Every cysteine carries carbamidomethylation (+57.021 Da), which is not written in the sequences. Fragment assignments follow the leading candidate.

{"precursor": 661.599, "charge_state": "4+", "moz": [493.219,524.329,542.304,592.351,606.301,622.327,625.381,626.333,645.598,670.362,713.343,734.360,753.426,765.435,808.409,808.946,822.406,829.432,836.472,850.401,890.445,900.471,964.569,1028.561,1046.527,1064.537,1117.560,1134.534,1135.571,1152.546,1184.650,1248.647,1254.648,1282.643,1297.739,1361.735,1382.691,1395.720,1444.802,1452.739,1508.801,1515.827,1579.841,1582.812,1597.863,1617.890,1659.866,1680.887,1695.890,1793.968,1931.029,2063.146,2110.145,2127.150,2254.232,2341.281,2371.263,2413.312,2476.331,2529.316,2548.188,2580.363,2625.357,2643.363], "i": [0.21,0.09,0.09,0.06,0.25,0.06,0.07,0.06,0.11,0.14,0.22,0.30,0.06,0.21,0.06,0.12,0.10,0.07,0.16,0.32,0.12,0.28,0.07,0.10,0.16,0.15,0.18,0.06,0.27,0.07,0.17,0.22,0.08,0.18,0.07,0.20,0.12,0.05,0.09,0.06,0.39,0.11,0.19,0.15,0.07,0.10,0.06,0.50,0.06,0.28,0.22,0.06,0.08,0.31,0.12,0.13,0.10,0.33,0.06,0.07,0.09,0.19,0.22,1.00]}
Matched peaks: 524.329 [y4]; 625.381 [y5 +T]; 829.432 [y7 +GM[Oxidation]]; 900.471 [y8 +A]; 1028.561 [y9 +K]; 1248.647 [y11 +GY]; 1361.735 [y12 +L]; 1508.801 [y13 +F]; 1579.841 [y14 +A]; 1680.887 [y15 +T]; 1793.968 [y16 +L]; 1931.029 [y17 +H]; 2127.150 [y19 +PV]; 2413.312 [y22 +ASK]; 713.343 [b7]; 850.401 [b8 +H]; 1064.537 [b10 +LT]; 1135.571 [b11 +A]; 1282.643 [b12 +F]; 1395.720 [b13 +L]; 1452.739 [b14 +G]; 808.409 [b15(2+) +Y]; 765.435 [y7-CH4SO]; 836.472 [y8-CH4SO]; 964.569 [y9-CH4SO]; 1184.650 [y11-CH4SO]; 1297.739 [y12-CH4SO]; 1444.802 [y13-CH4SO]; 2063.146 [y19-CH4SO]; 1046.527 [b10-H2O]; 1117.560 [b11-H2O]; 822.406 [a8]; 1254.648 [a12]; 645.598 [parent-CH4SO(4+)]; 2643.363 [parent]
Ranked matches:
  DDASKPVHLTAFLGYKAGM[Oxidation]THIVR | confident
Elemental formula: C118H187N33O34S
Calculated monoisotopic mass: 2642.3639 Da
Matched intensity: 68%
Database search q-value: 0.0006
Taxon: Mus musculus
Measured neutral mass: 2642.367 Da
Order not shown by the fragments: A3-K5, P6-V7, G18-M19, H21-R24

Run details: The sample derives from Mus musculus. Experimental condition: treatment: proximity-dependent biotinylation of Lima1 interactors; extract: anti-biotin antibody enrichment of biotinylated peptides. Protein cleavage by trypsin. Acquired on timsTOF Pro. Where isotope peaks gave a fragment's charge, it was converted to its singly charged m/z.